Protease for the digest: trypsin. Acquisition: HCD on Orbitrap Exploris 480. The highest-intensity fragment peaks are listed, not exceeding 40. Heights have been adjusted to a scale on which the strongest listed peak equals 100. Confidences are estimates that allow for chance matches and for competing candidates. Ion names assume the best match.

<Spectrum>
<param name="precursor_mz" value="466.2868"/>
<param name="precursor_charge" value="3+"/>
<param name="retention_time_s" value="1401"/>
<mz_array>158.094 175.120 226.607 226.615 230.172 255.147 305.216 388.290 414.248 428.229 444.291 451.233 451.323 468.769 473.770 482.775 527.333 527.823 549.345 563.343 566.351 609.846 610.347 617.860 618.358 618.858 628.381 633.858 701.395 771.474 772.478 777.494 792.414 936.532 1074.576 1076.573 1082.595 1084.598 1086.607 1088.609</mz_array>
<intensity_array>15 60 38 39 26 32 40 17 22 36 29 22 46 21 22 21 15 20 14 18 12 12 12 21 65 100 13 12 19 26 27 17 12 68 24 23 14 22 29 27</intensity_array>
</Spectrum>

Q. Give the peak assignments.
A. y1 (175.120) | y4 (414.248) | y5 (527.333) | y6 (628.381) | y9 (936.532) | y9++ (468.769) | b7++ (527.823) | b8++ (563.343) | y1-NH3 (158.094) | y2-NH3 (255.147) | tag ion (305.216)

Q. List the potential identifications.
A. (+304.21)-RPPNTLAAPR 99%

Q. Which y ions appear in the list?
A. y1, y4, y5, y6 and y9.

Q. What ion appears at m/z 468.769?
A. m/z 468.769 is y9++: the last 9 residues (PPNTLAAPR), charge 2+.